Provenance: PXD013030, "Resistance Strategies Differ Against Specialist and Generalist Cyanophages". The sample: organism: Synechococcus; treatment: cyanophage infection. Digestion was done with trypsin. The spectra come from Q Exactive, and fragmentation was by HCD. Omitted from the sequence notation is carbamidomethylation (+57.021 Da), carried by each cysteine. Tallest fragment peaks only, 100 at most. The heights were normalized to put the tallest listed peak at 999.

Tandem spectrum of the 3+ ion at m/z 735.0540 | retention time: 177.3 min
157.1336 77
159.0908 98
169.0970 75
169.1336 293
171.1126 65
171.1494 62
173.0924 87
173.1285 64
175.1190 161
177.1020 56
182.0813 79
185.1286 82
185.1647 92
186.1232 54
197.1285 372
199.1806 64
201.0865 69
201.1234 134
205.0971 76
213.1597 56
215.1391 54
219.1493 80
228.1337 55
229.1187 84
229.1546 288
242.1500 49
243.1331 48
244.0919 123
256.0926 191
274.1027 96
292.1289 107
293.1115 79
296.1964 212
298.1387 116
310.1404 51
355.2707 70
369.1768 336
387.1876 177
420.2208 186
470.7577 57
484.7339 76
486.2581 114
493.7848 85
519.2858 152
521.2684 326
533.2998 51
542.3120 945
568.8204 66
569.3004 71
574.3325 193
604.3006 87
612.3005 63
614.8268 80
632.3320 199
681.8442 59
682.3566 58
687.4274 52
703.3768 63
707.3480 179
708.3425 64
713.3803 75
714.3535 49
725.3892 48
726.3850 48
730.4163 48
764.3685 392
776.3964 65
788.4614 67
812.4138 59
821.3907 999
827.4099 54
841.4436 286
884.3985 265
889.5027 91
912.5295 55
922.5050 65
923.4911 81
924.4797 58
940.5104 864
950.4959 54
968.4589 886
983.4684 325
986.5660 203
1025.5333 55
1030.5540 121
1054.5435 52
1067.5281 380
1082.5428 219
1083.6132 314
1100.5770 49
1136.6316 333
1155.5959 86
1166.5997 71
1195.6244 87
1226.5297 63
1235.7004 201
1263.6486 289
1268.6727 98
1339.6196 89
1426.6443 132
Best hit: KLIDQDQVPVVFGGWTSASR
Confidence in the match: 99%
Lower-ranked matches: none found
Explained intensity: 51%; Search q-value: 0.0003; Observed mass: 2202.140 Da; Residues whose order the peaks leave open: K1-I3, D4-D6, S17-S19
Explained peaks:
159.0908 imm. W
169.1336 b3-H2O^2+
175.1190 y1
177.1020 internal FG-CO
197.1285 internal VP
201.1234 internal ID-CO
205.0971 internal FG
228.1337 internal QV
229.1187 internal ID
244.0919 internal DQ
296.1964 internal VPV
355.2707 b3
420.2208 y4
470.7577 b8^2+
484.7339 y9^2+
519.2858 b9^2+
521.2684 y5
568.8204 b10^2+
632.3320 y12^2+
707.3480 y6
713.3803 b6
764.3685 y7
821.3907 y8
841.4436 b7
922.5050 b8-H2O
923.4911 b8-NH3
940.5104 b8
968.4589 y9
1067.5281 y10
1136.6316 b10
1166.5997 y11
1235.7004 b11
1263.6486 y12